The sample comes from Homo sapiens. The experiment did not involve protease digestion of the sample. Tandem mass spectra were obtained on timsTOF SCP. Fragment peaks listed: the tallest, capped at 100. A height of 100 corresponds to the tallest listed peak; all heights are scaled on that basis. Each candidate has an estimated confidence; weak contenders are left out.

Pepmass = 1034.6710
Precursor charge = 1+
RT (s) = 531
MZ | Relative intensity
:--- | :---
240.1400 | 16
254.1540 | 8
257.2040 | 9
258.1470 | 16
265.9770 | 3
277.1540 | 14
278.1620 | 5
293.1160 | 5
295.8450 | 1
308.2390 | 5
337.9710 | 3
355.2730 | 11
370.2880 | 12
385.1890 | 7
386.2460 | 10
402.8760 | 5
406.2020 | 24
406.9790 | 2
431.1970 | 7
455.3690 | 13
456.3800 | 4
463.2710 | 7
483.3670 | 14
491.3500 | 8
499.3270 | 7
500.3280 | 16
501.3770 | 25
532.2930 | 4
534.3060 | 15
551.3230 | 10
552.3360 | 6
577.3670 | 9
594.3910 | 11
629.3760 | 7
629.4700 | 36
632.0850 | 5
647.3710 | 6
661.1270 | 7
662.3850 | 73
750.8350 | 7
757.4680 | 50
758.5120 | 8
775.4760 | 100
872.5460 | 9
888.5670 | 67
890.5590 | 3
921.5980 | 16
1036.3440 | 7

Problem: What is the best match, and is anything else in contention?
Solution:
1) LYEKKLLK - very strong

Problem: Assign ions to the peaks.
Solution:
240.1400,int EK-H2O
258.1470,int EK
277.1540,b2+
278.1620,b2+ 13C
293.1160,int YE
355.2730,y3-H2O+
370.2880,int KKL
386.2460,int EKK
406.2020,b3+
483.3670,y4-H2O+
499.3270,int EKKL
501.3770,y4+
534.3060,b4+
629.4700,y5+
662.3850,b5+
757.4680,b6-H2O+
758.5120,y6+
775.4760,b6+
888.5670,b7+
921.5980,y7+

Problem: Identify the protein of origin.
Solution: Lamina-associated polypeptide 2, isoform alpha (TMPO, P42166), residues 141 to 148 (not unique: other genes encoding it, 1).

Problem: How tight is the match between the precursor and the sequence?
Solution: The calculated m/z comes out at 1034.6608, for an error of +9.8 ppm.